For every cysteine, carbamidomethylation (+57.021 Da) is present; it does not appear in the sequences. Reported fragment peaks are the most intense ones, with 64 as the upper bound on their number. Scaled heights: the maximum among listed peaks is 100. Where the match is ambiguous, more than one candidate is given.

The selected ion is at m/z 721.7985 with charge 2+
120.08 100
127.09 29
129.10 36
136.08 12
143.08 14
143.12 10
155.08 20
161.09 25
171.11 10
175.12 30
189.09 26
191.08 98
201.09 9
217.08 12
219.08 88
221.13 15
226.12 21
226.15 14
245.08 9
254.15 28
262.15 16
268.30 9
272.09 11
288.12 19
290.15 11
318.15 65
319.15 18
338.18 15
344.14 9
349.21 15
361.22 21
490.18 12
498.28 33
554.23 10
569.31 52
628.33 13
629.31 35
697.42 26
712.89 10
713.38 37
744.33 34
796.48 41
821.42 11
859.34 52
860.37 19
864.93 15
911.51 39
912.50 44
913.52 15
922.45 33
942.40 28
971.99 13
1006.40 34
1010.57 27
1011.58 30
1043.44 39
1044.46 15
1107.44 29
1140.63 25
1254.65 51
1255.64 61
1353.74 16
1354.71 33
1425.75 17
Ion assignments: 175.12 y(1) | 338.18 y(2) | 629.31 y(4) | 744.33 y(5) | 1006.40 y(7) | 1107.44 y(8) | 554.23 y(8) 2+ | 189.09 b(2) | 942.40 y(7)-CH4SO | 1043.44 y(8)-CH4SO | 318.15 b(3)-H2O | 161.09 a(2) | 120.08 imm(F) | 136.08 imm(Y)
Putative peptide: STFTM[+15.9949]DDYQYR, probability 99%
Mass error: +0.3 ppm
Residues the ladder does not order: S1-T2, M5-D6, Y8-Q9

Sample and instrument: Proteins were subjected to digestion with trypsin. Acquisition was done on Q Exactive HF.